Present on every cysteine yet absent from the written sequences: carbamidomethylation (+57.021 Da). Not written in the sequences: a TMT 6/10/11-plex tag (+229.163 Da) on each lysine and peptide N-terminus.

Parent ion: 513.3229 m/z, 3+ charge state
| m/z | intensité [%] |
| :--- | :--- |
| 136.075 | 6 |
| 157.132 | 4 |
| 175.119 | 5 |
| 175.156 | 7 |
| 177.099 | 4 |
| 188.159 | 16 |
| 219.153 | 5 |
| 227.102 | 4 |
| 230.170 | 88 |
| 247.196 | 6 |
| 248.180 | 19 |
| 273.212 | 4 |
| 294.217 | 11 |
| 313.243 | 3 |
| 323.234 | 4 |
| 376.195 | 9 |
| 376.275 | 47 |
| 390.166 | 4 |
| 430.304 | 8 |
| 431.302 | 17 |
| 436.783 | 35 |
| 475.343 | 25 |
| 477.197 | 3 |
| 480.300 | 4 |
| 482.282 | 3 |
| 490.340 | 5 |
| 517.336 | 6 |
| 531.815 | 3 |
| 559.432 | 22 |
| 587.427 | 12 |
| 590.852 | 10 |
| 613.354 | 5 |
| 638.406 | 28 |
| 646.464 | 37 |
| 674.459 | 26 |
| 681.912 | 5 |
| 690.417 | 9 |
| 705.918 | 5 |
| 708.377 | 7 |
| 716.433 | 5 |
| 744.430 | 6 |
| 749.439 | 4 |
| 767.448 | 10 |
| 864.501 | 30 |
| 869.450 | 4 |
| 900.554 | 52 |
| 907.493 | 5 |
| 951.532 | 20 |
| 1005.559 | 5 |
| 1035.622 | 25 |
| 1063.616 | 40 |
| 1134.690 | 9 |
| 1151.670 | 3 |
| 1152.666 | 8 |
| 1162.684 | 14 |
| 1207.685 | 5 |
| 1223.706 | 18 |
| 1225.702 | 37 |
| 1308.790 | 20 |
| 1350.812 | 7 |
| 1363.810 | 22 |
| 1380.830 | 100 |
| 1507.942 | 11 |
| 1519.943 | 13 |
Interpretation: KSPEYVK
Confidence: very strong, 99%
Chemical formula: C63[13C]12H123N12[15N]3O18
Error: -1.0 ppm
Matched intensity: 52%
Backbone bonds with an ion: 6 of 6
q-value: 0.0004
Protein's organism: Mus musculus
Observed mass: 1536.947 Da
Stretches of unproven order: none
Fragment assignments: y1 (376.28), y2 (475.34), y3 (638.41), y4 (767.45), y5 (864.50), y6 (951.53), b1 (587.43), b1 2+ (294.22), b2 (674.46), b4 (900.55), b5 (1063.62), b6 (1162.68), y4-H2O (749.44), a1 (559.43), a2 (646.46), a5 (1035.62), a6 (1134.69), internal PEY (390.17), internal SPEY (477.20), Imm-Y (136.08), tag ion (230.17)

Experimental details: The analysed material came from Mus musculus. The proteins underwent trypsin digestion. Instrument used: Orbitrap Fusion Lumos.